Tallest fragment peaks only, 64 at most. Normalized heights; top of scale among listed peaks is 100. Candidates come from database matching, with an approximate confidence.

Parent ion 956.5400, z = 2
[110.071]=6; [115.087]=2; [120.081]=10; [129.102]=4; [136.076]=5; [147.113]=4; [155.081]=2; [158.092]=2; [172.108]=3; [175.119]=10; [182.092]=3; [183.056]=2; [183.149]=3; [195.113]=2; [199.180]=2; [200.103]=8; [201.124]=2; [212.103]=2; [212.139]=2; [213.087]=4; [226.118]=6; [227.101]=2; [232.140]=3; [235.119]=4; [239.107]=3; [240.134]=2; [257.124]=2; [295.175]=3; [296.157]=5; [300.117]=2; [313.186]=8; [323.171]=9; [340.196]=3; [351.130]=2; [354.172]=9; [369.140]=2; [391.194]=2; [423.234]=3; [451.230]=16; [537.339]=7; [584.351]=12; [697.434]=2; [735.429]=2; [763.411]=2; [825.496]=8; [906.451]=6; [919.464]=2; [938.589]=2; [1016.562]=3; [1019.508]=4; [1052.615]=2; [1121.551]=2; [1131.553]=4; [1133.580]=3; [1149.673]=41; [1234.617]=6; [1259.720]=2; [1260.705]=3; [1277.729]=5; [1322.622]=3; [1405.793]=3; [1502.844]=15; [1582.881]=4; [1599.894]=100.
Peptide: QALPPQQPNLGALPAALGR, confident, 99%
Mods: none; Theoretical neutral mass: 1911.0690 Da; Mass error: -1.9 ppm; Intensity explained: 69%; Cleavages seen: 12 of 18; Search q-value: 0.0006; Protein's organism: Spodoptera frugiperda; Neutral mass: 1911.065 Da; Order not shown by the fragments: Q1-A2, N9-L10, G11-A12, P14-L17
Peak assignments: 158.092 y1-NH3, 172.108 a2, 175.119 y1, 182.092 b2-H2O, 195.113 int. PP, 200.103 b2, 212.103 int. PN, 226.118 int. PQ, 232.140 y2, 240.134 int. PAA, 257.124 int. QQ, 295.175 b3-H2O, 296.157 b3-NH3, 313.186 b3, 323.171 int. PPQ, 451.230 int. PPQQ, 584.351 y6, 697.434 y7, 763.411 b7, 825.496 y9, 1052.615 y11, 1149.673 y12, 1260.705 y13-NH3, 1277.729 y13, 1405.793 y14, 1502.844 y15, 1582.881 y16-NH3, 1599.894 y16

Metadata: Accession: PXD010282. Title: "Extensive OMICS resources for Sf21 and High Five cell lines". Species listed for the study: Spodoptera frugiperda and Trichoplusia ni. Sample details: strain: Sf21; material: cells; extract: tryptic peptides, high pH reversed-phase prefractionated; method: MaxQuant Andromeda peak list, HCD FTMS. The protease here was trypsin. The peak lists were processed by MaxQuant, which moves fragments of known charge to their 1+ m/z.